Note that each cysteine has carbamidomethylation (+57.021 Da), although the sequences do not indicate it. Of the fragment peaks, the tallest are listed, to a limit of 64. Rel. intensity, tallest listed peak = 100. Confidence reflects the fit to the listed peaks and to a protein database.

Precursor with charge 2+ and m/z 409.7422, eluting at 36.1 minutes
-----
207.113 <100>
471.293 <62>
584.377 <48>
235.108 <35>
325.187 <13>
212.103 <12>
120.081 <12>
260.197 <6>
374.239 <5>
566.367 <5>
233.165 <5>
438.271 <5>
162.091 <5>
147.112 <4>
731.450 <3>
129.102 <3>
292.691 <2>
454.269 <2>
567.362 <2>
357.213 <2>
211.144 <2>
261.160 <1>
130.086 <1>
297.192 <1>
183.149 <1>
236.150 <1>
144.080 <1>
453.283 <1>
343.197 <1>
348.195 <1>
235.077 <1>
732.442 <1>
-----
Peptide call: SFLPNIK
How sure: 99%
PTMs: none
Chemical formula: C39H63N9O10
Calculated mass: 817.4698 Da
Precursor error: +0.1 ppm
Cleavages seen: 6 of 6
Stretches of unproven order: none
Ion assignments: imm. F = 120.08, y1-H2O = 129.10, y1-NH3 = 130.09, y1 = 147.11, int(LP-CO) = 183.15, a2 = 207.11, int(LP) = 211.14, int(PN) = 212.10, int(FL-CO) = 233.17, b2 = 235.11, y4^2 = 236.15, y2 = 260.20, int(FL) = 261.16, y5^2 = 292.69, int(LPN) = 325.19, b3 = 348.20, y3-NH3 = 357.21, y3 = 374.24, int(LPNI) = 438.27, y4-H2O = 453.28, y4-NH3 = 454.27, y4 = 471.29, y5 = 584.38, y6 = 731.45

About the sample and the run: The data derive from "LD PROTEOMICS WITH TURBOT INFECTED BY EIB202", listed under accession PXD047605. The sample was sourced from Scophthalmus maximus. The sample was digested using trypsin. The measurements used Q Exactive HF as the mass spectrometer and HCD for fragmentation.